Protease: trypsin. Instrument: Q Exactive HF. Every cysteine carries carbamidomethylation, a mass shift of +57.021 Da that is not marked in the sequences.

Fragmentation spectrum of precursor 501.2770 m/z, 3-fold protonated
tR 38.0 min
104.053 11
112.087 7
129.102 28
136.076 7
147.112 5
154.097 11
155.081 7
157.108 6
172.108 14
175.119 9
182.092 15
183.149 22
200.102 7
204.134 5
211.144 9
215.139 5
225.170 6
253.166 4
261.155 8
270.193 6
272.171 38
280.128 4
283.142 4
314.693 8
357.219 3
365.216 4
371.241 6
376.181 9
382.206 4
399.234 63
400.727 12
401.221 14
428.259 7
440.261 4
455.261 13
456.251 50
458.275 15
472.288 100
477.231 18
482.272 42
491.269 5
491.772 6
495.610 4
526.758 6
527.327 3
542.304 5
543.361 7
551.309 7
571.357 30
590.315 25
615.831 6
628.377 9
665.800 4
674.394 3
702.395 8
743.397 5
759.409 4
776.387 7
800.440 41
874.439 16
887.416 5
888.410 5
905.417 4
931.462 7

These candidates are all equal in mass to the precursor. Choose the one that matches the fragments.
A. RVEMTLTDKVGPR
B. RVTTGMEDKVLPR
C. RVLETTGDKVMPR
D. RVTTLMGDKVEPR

The answer is D. The matched b and y ions number 4 for A, 5 for B, 3 for C and 16 for D.

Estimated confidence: secure
Annotated peaks: 104.05 -> Imm-M, 112.09 -> Imm-R-NH3, 157.11 -> y1-H2O, 175.12 -> y1, 272.17 -> y2, 314.69 -> y5(2+), 357.22 -> b3, 401.22 -> y3, 440.26 -> b4-H2O, 458.28 -> b4, 482.27 -> y4-H2O, 495.61 -> precursor-NH3(3+), 542.30 -> b10-H2O(2+), 543.36 -> a5, 551.31 -> b10(2+), 571.36 -> b5, 615.83 -> b11(2+), 628.38 -> y5, 702.40 -> b6, 743.40 -> y6, 759.41 -> b7, 800.44 -> y7, 874.44 -> b8, 931.46 -> y8